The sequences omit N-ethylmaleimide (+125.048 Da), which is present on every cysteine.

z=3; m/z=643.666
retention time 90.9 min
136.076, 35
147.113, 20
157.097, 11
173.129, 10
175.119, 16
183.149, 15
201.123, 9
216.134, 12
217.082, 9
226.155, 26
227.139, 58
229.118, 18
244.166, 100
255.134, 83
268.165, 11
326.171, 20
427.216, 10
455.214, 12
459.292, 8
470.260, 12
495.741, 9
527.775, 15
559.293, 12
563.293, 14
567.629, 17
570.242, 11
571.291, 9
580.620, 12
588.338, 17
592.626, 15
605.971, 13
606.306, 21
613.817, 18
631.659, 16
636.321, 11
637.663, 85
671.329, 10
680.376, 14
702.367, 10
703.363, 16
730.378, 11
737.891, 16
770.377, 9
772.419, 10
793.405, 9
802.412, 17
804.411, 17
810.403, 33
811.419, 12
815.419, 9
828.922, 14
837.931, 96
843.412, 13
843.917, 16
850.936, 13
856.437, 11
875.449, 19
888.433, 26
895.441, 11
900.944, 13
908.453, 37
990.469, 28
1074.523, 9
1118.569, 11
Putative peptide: (+26)-LDAEDKIKDATDESKPK
Assignment confidence: moderate, 80%
Observed mass: 1927.976 Da
Assigned peaks:
y1 147.113
y2 244.166
y4 459.292
y5 588.338
y6 703.363
y7 804.411
y8 875.449
y9 990.469
y9^2 495.741
y10 1118.569
y12^2 680.376
y13^2 737.891
y14^2 802.412
y15^2 837.931
y16^2 895.441
b2 255.134
b3 326.171
b4 455.214
b5 570.242
b7 811.419
b8^2 470.260
b9^2 527.775
b10^2 563.293
b11^2 613.817
b12^2 671.329
b15^2 843.412
y2-18 226.155
y15-18^2 828.922
b7-18 793.405
a2 227.139
a4 427.216
precursor-18^3 637.663
internal-SK 216.134
internal-TD 217.082
b15^2 iso1 843.917

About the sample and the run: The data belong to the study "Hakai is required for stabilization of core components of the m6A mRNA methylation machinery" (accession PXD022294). The sample was obtained from Drosophila melanogaster. The sample: strain: S2R+; material: cells; genotype: control knockdown (lacZ dsRNA). Proteins were cut into peptides with trypsin. Fragmentation by HCD; spectra measured on Q Exactive Plus.